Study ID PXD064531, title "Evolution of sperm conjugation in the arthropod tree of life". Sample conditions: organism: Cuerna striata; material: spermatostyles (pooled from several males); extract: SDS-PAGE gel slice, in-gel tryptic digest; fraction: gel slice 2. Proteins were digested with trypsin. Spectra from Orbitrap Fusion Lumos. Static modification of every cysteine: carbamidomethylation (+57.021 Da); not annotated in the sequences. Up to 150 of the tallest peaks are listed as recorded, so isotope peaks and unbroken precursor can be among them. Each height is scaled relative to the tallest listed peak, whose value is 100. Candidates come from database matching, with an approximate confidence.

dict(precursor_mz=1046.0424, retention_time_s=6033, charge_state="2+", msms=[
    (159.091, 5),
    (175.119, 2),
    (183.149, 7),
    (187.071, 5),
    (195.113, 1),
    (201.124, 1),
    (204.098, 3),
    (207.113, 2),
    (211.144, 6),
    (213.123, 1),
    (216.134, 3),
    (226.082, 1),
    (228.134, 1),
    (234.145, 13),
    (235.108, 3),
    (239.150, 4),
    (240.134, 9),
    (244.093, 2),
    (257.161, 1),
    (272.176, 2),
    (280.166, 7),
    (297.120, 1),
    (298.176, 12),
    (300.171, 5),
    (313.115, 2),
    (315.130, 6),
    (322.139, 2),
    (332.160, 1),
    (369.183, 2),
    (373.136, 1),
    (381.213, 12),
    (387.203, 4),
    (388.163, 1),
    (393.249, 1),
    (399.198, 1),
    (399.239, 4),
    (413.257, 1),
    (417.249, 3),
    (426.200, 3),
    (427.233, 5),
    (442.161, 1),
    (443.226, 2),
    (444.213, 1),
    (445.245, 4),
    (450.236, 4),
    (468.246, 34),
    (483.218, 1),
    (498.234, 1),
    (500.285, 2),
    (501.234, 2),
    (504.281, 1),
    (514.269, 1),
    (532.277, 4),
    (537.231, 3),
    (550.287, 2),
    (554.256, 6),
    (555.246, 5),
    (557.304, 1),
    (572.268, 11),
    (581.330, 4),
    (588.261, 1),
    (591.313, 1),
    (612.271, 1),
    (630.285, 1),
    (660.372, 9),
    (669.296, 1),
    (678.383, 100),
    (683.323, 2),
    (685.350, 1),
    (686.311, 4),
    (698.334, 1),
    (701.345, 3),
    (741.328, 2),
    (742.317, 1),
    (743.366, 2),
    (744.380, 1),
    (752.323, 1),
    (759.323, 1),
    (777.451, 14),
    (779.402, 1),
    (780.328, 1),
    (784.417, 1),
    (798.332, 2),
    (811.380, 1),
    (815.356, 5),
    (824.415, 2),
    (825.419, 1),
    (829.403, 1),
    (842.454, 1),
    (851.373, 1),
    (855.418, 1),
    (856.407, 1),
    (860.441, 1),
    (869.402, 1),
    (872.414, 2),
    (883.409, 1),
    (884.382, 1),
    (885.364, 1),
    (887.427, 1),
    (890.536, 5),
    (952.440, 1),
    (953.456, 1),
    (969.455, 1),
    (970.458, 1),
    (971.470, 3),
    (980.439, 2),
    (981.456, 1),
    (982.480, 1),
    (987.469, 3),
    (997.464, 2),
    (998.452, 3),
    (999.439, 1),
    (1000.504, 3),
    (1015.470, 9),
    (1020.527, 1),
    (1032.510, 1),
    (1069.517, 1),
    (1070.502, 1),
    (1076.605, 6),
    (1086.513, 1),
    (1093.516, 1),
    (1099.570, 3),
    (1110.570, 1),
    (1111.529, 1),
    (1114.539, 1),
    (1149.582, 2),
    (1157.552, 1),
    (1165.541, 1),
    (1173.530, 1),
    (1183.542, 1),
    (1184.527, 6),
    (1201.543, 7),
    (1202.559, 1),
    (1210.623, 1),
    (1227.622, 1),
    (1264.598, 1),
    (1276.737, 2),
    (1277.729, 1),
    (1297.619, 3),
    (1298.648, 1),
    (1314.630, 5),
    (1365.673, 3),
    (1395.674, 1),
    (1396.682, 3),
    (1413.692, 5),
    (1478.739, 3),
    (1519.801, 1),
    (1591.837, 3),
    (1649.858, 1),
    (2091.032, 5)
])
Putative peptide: DAQKENESLWLVPISFSK [99%]
Explained intensity: 73%
Bonds covered: 14 of 17
Source protein: Aminopeptidase (g.39303, A0A1B6FHQ9)
Location: 582-599
Measured neutral mass: 2090.070 Da
Assigned peaks: 678.383 (y6), 468.246 (y4), 777.451 (y7), 234.145 (y2), 298.176 (int(PIS)), 381.213 (y3), 572.268 (b5), 1015.470 (b9), 660.372 (y6-H2O), 183.149 (int(PI-CO)), 1201.543 (b10), 280.166 (int(PIS-H2O)), 1076.605 (y9), 315.130 (b3), 211.144 (int(PI)), 1184.527 (b10-NH3), 554.256 (b5-H2O), 890.536 (y8), 815.356 (b7), 555.246 (b5-NH3), 300.171 (int(LW)), 159.091 (imm. W), 1314.630 (b11), 187.071 (b2), 1413.692 (b12), 450.236 (y4-H2O), 581.330 (y5), 532.277 (int(PISFS)), 387.203 (int(SLW)), 686.311 (b6), 399.239 (int(WLV)), 445.245 (int(PISF)), 216.134 (y2-H2O), 998.452 (b9-NH3), 1396.682 (b12-NH3), 426.200 (b4-NH3), 987.469 (a9), 1297.619 (b11-NH3), 235.108 (int(SF)), 997.464 (b9-H2O), 500.285 (int(SLWL)), 443.226 (b4), 1276.737 (y11), 322.139 (int(SFS)), 244.093 (int(EN)), 207.113 (int(SF-CO)), 272.176 (int(LW-CO)), 501.234 (int(KENE)), 798.332 (b7-NH3), 257.161 (int(QK)), 1277.729 (y11 M+1), 1183.542 (b10-H2O), 413.257 (int(LWL)), 884.382 (b8-H2O), 226.082 (int(EN-H2O)), 373.136 (int(ENE)), 885.364 (b8-NH3), 201.124 (int(SL)), 297.120 (b3-H2O)